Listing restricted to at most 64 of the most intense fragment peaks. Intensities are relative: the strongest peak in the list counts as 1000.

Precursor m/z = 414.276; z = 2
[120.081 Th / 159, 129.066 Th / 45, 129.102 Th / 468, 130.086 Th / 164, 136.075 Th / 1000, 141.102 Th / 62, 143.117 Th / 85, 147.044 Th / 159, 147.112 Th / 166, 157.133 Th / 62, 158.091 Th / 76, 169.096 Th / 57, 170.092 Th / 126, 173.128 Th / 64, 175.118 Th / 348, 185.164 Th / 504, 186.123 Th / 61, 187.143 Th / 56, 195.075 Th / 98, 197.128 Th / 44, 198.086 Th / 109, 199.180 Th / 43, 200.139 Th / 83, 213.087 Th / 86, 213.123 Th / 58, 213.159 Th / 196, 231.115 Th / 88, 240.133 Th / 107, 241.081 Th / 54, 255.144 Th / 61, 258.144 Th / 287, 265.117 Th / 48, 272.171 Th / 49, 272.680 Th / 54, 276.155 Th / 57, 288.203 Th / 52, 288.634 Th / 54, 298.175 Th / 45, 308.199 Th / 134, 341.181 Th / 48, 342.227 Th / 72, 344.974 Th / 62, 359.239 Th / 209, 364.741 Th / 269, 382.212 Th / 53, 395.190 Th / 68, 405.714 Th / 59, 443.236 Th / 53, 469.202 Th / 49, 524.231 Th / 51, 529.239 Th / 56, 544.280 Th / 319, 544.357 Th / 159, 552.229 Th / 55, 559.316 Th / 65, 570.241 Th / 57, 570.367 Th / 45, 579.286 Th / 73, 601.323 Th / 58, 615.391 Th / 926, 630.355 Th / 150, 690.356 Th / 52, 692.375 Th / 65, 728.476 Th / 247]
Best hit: VLAK(+57.02)ALR
Probability correct: 0.90
Other contenders: none found
Mods: carbamidomethylation on K4; Elemental formula: C37H70N12O9; Calculated mass: 826.5389 Da; Bonds covered: 6 of 6; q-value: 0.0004; Protein match: Ribulose bisphosphate carboxylase large chain (rbcL, O03042); Residues: 313-319; Observed mass: 826.537 Da; Residues whose order the peaks leave open: none
Explained peaks: 615.391 = y5, 185.164 = a2, 175.118 = y1, 364.741 = y6++, 728.476 = y6, 359.239 = y3, 213.159 = b2, 544.357 = y4, 308.199 = y5++, 158.091 = y1-NH3, 272.680 = y4++, 288.203 = y2

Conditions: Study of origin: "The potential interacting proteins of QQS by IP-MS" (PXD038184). Sample: Arabidopsis thaliana. Recorded for this sample: material: anthers; time: flower stage 12-15; extract: immunoprecipitate. The digesting enzyme was trypsin. Fragment spectra were generated by HCD and measured on LTQ.